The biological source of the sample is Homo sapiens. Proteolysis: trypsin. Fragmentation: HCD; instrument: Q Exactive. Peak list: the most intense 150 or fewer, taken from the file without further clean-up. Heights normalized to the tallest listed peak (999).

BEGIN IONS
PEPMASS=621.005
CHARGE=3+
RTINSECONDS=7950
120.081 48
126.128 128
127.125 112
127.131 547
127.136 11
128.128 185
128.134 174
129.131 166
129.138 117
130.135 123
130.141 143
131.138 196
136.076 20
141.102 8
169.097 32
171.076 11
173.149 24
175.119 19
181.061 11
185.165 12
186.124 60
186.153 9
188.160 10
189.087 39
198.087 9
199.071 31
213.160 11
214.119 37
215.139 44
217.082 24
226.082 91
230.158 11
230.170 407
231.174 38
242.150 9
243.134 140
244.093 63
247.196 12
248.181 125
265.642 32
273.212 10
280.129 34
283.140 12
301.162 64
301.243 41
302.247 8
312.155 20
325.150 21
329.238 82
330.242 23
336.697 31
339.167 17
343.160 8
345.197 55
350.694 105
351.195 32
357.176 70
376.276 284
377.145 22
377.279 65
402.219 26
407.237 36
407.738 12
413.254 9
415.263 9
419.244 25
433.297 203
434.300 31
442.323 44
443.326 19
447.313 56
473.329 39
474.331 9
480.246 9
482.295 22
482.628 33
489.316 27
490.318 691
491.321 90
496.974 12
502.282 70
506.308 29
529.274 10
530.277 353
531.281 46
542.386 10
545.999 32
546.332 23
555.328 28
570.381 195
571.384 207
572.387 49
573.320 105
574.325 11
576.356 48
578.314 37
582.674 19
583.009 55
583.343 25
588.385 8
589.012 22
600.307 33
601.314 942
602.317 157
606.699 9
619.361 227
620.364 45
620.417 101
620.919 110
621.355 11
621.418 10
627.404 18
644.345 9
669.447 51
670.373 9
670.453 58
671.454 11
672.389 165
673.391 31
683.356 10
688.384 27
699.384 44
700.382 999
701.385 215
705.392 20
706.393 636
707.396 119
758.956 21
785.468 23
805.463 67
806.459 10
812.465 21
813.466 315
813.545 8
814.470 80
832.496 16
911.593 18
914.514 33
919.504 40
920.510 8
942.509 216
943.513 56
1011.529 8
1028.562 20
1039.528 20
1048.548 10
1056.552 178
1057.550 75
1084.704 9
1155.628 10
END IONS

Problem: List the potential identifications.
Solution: (+229.16)-DGQAVLENVSEGGK(+229.16)
How sure: 99%

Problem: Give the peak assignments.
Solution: b5 at 700.382, b4 at 601.314, y3 at 490.318, y5 at 706.393, tag reporter at 127.131, whole tag at 230.170, b3 at 530.277, b6 at 813.466, y1 at 376.276, y4 at 619.361, b7 at 942.509, b5 iso1 at 701.385, y2 at 433.297, tag reporter at 131.138, tag reporter at 128.128, b8 at 1056.552, tag reporter at 128.134, tag reporter at 129.131, a5 at 672.389, b4 iso1 at 602.317, tag reporter at 130.141, int. LE at 243.134, tag reporter at 126.128, tag reporter at 130.135, y5 iso1 at 707.396, tag reporter at 129.138, tag reporter at 127.125, a4 at 573.320, int. EN-H2O at 226.082, y3 iso1 at 491.321, b6 iso1 at 814.470, b8 iso1 at 1057.550, int. LEN at 357.176, a3 at 502.282, y6 at 805.463, y1 iso1 at 377.279, int. EN at 244.093, int. NV-CO at 186.124, b7 iso1 at 943.513, b1 at 345.197, b3 iso1 at 531.281, y4 iso1 at 620.364, int. LE-CO at 215.139, y7 at 919.504, int. SE-CO at 189.087, whole tag iso1 at 231.174, int. NV at 214.119, a7 at 914.514, a5 iso1 at 673.391, int. SE-H2O at 199.071, y2 iso1 at 434.300, y5-H2O at 688.384, b2 at 402.219, int. SE at 217.082, a6 at 785.468, int. ENV-H2O at 325.150, a8 at 1028.562, b8-NH3 at 1039.528, int. LEN-H2O at 339.167, int. VL-CO at 185.165, tag reporter at 127.136, int. VL at 213.160, a4 iso1 at 574.325, y6 iso1 at 806.459, b5-NH3 at 683.356, b9 at 1155.628, y8 at 1048.548, y7 iso1 at 920.510, int. ENV at 343.160

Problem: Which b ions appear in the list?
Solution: b1, b2, b3, b4, b5, b6, b7, b8 and b9.

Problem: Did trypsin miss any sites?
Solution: The peptide contains none.

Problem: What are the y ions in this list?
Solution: y1, y2, y3, y4, y5, y6, y7 and y8.